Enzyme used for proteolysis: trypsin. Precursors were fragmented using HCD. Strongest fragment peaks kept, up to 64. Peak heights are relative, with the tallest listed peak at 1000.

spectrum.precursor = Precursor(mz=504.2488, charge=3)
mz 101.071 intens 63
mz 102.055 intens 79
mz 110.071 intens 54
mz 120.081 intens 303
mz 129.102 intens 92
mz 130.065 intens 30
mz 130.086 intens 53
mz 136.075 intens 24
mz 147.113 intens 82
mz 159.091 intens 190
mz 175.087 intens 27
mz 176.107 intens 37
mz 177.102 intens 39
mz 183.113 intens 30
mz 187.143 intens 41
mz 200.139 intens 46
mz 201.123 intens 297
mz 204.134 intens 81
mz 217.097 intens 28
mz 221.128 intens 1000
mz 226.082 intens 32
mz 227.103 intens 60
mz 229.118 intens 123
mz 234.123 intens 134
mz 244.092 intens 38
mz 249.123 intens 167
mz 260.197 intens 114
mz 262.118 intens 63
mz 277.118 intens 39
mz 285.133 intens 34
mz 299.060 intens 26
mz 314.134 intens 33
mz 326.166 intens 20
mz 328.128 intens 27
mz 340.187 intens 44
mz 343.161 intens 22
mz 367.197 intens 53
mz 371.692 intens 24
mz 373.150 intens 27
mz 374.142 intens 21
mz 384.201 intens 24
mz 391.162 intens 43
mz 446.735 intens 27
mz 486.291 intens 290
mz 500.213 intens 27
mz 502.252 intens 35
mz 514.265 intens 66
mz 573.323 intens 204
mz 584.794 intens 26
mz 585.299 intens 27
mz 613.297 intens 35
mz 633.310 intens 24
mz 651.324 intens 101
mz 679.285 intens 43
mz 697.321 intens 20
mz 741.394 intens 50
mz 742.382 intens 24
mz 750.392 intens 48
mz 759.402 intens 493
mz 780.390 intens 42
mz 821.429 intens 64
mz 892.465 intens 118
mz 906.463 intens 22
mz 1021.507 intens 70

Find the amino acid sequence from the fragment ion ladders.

Precursor m/z 504.2488 at 3+ works out to 1509.725 Da neutral mass.

y series, read from the C-terminus, beginning at water plus a proton (19.018):
y1 147.113: +128.095 = K
y2 204.134: +57.021 = G
y3 367.197: +163.063 = Y
y4 514.265: +147.068 = F
y5 651.324: +137.059 = H
y6 750.392: +99.068 = V
y7 821.429: +71.037 = A
y8 892.465: +71.036 = A
y9 1021.507: +129.042 = E
How far from the last y ion to MH+? 489.22 = an open gap

From a start of one proton (1.007), the b ions read from the N-terminal end:
b2 229.118: +228.111 = a gap, perhaps D + L/I, or E + V, or M + P
b3 343.161: +114.043 = N

b 343.161 plus y 1021.507 differs from the neutral mass plus two protons by 147.07 = F

From these steps alone: [228.111 Da]NFEAAVHFYGK.

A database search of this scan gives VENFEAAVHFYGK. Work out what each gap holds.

VE accounts for the 228.111 gap (calc. 228.111).
Calculated mass 1509.725 Da; observed 1509.725 Da.

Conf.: 99%
Peak identities:
  120.081 imm F
  201.123 a2
  249.123 y4-NH3 2+
  229.118 b2
  892.465 y8
  651.324 y5
  129.102 y1-H2O
  147.113 y1
  204.134 y2
  102.055 imm E
  1021.507 y9
  514.265 y4
  821.429 y7
  110.071 imm H
  367.197 y3
  130.086 y1-NH3
  750.392 y6
  391.162 ENF internal
  502.252 y9-H2O 2+
  373.150 ENF-H2O internal
  585.299 y10 2+ isotope
  446.735 y8 2+
  584.794 y10 2+
  136.075 imm Y
  384.201 VHF internal
  343.161 b3
  326.166 y5 2+